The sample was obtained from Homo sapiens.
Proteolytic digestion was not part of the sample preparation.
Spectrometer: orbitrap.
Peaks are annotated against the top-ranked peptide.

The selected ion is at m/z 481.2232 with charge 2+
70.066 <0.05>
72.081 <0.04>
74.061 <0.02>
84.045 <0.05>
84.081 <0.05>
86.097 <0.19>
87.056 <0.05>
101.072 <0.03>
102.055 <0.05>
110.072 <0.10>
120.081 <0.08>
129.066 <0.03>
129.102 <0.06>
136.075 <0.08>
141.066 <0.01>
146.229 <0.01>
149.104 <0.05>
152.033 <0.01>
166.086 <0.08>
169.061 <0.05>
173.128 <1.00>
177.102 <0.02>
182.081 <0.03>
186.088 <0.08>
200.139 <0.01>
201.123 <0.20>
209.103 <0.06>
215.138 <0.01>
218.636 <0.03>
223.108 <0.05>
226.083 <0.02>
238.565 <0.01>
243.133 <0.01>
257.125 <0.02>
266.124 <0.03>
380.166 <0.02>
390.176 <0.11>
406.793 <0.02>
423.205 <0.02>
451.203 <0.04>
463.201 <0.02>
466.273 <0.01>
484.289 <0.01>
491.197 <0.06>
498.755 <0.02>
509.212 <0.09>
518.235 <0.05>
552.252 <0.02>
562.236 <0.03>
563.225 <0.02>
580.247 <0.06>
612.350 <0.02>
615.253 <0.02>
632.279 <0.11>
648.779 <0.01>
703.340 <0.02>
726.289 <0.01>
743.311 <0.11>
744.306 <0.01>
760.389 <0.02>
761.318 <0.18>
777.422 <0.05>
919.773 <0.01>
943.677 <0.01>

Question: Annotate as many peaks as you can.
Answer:
  182.081 y1 +Y
  390.176 y3 +HA
  518.235 y5 +GA
  632.279 y6 +N
  761.318 y7 +E
  201.123 b2 +SL
  615.253 y6-NH3
  743.311 y7-H2O
  173.128 a2
  101.072 internal GA-CO
  129.066 internal GA
  209.103 internal AH
  215.138 internal LE-CO
  243.133 internal LE
  266.124 internal GAH
  380.166 internal NGAH
  84.045 E-H2O immonium
  86.097 L/I immonium
  87.056 N immonium
  102.055 E immonium
  110.072 H immonium
  136.075 Y immonium

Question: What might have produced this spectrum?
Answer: SLENGAHAY (99%)
Probable co-eluting peptide: GQAKVQQGF, 2+, precursor 481.76. Ions: y1 166.086, b2 186.088, y2 223.108, b3 257.125, b5 484.289, b6 612.350, y7 777.422